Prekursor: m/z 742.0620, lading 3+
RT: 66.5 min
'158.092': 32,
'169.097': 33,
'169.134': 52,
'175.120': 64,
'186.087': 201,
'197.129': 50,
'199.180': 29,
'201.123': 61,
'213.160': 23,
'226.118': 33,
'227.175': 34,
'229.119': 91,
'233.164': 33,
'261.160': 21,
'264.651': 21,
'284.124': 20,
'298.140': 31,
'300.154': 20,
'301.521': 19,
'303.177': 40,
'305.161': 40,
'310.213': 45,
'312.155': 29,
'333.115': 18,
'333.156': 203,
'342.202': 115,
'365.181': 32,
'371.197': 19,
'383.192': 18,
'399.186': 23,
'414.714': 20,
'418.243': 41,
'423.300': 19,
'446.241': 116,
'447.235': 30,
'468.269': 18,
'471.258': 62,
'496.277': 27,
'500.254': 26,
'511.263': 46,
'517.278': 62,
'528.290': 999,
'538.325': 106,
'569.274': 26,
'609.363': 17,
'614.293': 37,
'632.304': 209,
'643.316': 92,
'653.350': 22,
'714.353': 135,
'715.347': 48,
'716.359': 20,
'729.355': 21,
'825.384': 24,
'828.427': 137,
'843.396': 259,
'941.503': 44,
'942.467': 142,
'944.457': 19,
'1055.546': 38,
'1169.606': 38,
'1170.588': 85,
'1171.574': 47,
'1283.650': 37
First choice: (+57.02)-AGFIADPVILDLVEADPQGAR 0.70
Interpreted peaks:
  158.092 a2
  169.134 int. PV-CO
  175.120 y1
  186.087 b2
  197.129 int. PV
  199.180 int. IL-CO
  201.123 int. LD-CO
  213.160 int. VI
  226.118 int. PQ
  227.175 int. IL
  229.119 int. LD
  233.164 int. FI-CO
  261.160 int. FI
  264.651 y5++
  284.124 int. ADP
  300.154 int. IAD
  303.177 y3
  305.161 a3
  310.213 int. PVI
  312.155 int. DPV
  333.156 b3
  342.202 int. ILD
  383.192 int. ADPV
  418.243 a4
  423.300 int. PVIL
  446.241 b4
  511.263 y5-NH3
  517.278 b5
  528.290 y5
  538.325 int. PVILD
  614.293 b6-H2O
  632.304 b6
  643.316 y6
  714.353 y7
  729.355 b7
  825.384 y8-H2O
  828.427 b8
  843.396 y8
  941.503 b9
  942.467 y9
  1055.546 y10
  1169.606 b11
  1170.588 y11
  1283.650 y12

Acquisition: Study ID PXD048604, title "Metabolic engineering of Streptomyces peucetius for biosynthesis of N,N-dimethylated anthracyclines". Species of origin: Streptomyces peucetius subsp. caesius. Protein digestion was performed with trypsin. Mass spectrometer: Q Exactive HF. Fragmentation method: HCD.